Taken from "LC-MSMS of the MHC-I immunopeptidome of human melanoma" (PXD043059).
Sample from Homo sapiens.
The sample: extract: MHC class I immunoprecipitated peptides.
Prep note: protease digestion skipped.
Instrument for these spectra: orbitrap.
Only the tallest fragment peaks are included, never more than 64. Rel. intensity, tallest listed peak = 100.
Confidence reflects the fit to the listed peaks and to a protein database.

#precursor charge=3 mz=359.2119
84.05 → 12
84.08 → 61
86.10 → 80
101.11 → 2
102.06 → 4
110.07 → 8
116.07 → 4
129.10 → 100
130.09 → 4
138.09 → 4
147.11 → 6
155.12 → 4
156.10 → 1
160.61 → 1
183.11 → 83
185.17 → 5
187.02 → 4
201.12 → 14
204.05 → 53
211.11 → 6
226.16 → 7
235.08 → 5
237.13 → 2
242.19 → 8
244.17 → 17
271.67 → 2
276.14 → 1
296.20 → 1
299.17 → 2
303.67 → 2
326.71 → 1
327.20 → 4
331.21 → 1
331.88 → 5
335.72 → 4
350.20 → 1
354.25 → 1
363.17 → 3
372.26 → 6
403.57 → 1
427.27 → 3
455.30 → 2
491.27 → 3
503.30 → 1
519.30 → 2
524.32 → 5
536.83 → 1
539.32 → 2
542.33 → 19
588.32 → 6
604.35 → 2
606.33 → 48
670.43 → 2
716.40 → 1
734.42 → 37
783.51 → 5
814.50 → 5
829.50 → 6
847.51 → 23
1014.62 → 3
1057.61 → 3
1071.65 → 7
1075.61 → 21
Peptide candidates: {"EVIKSM(ox)KPK": 0.99}
Formula: C47H86N12O14S
Mass error: +2.9 ppm
Organism: Homo sapiens
Measured neutral mass: 1074.614 Da
Order not shown by the fragments: E1-V2
Peaks accounted for: 129.10 (y1-H2O), 86.10 (imm(L/I)), 84.08 (imm(K-NH3)), 606.33 (y5), 734.42 (y6), 847.51 (y7), 542.33 (y5-CH4SO), 244.17 (y2), 201.12 (a2), 84.05 (imm(E-H2O)), 226.16 (y2-H2O), 588.32 (y5-H2O), 211.11 (b2-H2O), 372.26 (y3), 829.50 (y7-H2O), 147.11 (y1), 783.51 (y7-CH4SO), 102.06 (a1), 130.09 (y1-NH3), 491.27 (KSM(ox)K internal), 363.17 (KSM(ox) internal), 303.67 (y5++), 539.32 (b5-H2O), 519.30 (y4), 101.11 (imm(K)), 455.30 (y4-CH4SO), 271.67 (y5-CH4SO++), 670.43 (y6-CH4SO), 354.25 (y3-H2O), 716.40 (y6-H2O)